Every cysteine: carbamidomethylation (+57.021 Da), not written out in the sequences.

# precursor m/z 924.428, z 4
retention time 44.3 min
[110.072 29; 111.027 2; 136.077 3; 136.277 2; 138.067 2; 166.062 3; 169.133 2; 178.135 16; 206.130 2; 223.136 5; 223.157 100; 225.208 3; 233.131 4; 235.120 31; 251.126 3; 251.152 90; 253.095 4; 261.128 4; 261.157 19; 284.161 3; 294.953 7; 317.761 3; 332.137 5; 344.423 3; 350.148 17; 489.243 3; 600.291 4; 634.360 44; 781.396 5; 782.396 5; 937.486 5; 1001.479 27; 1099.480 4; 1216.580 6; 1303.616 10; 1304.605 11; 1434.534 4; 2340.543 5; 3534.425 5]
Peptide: HIPHDPVALEEHFRDDDDGPVSSQGYM[Oxidation]PYLNK, 90%
Modified residues: oxidation on M27
Elemental formula: C162H236N44O54S
Calculated mass: 3693.6794 Da
Share of listed intensity explained: 80%
Protein: Differentially expressed in FDCP 6 homolog (DEF6, Q9H4E7)
Residues: 43-74
Organism: Homo sapiens
Order taken from the database: H1-I2, P3-D5, P6-V21, S23-Q24, G25-Y26, P28-L30, N31-K32
Explained peaks:
[110.072 29 imm H; 111.027 2 unassigned; 136.077 3 imm Y; 136.277 2 unassigned; 138.067 2 unassigned; 166.062 3 unassigned; 169.133 2 unassigned; 178.135 16 unassigned; 206.130 2 unassigned; 223.136 5 unassigned; 223.157 100 a2; 225.208 3 unassigned; 233.131 4 unassigned; 235.120 31 PH internal; 251.126 3 unassigned; 251.152 90 b2; 253.095 4 HD internal; 261.128 4 unassigned; 261.157 19 y2; 284.161 3 PVS internal; 294.953 7 unassigned; 317.761 3 unassigned; 332.137 5 unassigned; 344.423 3 unassigned; 350.148 17 PHD internal; 489.243 3 unassigned; 600.291 4 b5; 634.360 44 y5; 781.396 5 y6; 782.396 5 unassigned; 937.486 5 y8-CH4SO; 1001.479 27 y8; 1099.480 4 unassigned; 1216.580 6 y10; 1303.616 10 y11; 1304.605 11 unassigned; 1434.534 4 unassigned; 2340.543 5 unassigned; 3534.425 5 unassigned]

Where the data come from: The sample comes from Homo sapiens. Ion dissociation was performed by HCD.